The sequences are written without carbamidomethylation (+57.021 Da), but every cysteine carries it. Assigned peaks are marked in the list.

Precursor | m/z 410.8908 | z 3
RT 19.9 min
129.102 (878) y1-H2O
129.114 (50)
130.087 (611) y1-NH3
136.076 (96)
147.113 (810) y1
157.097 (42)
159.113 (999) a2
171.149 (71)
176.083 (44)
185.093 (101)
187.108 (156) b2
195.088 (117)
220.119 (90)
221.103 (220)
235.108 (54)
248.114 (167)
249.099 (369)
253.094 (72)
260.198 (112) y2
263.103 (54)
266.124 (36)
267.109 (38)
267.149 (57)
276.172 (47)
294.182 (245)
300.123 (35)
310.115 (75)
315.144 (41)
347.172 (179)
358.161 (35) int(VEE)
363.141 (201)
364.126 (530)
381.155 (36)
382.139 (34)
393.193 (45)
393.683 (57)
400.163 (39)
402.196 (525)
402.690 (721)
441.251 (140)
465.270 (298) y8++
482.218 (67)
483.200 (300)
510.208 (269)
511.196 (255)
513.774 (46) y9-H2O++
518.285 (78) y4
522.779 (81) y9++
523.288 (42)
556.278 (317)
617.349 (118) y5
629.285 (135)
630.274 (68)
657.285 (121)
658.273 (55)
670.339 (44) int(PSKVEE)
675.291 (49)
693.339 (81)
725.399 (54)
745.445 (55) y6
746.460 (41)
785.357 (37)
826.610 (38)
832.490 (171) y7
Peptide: SVDPSKVEEIK (0.99)
Theoretical neutral mass: 1229.6503 Da | Precursor mass error: +0.2 ppm | Backbone bonds with an ion: 8 of 10 | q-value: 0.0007 | Neutral mass: 1229.651 Da | Order not fixed by the main ion series: S1-V2

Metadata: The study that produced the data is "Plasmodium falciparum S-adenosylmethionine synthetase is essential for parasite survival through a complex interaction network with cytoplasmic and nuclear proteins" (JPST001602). Experimental condition: organism: Plasmodium falciparum; strain: NF54; extract: streptavidin pull-down of biotinylated proteins; method: nanoLC-MS/MS Orbitrap Exploris 480 DDA positive mode. Digest: trypsin. The spectra were recorded with HCD fragmentation.